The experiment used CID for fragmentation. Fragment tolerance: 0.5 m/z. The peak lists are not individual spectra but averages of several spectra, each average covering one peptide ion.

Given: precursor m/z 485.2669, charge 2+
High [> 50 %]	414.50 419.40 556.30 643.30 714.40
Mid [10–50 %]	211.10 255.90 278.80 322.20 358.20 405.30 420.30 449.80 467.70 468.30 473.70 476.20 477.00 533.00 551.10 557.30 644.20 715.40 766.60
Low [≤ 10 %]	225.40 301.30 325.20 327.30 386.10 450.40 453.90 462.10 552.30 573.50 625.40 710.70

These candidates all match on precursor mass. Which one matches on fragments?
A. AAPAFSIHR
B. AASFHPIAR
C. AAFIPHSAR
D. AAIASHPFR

The answer is D, AAIASHPFR.

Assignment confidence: 0.99
Ions assigned:
| m/z | ion |
|---|---|
| 414.50 | y7²⁺ |
| 419.40 | y3 |
| 643.30 | y5 |
| 714.40 | y6 |
| 556.30 | y4 |
| 644.20 | y5 13C |
| 476.20 | prec-H2O²⁺ |
| 449.80 | y8²⁺ |
| 551.10 | b6 |
| 715.40 | y6 13C |
| 420.30 | y3 13C |
| 557.30 | y4 13C |
| 278.80 | y4²⁺ |
| 322.20 | y2 |
| 327.30 | b4 |
| 625.40 | y5-H2O |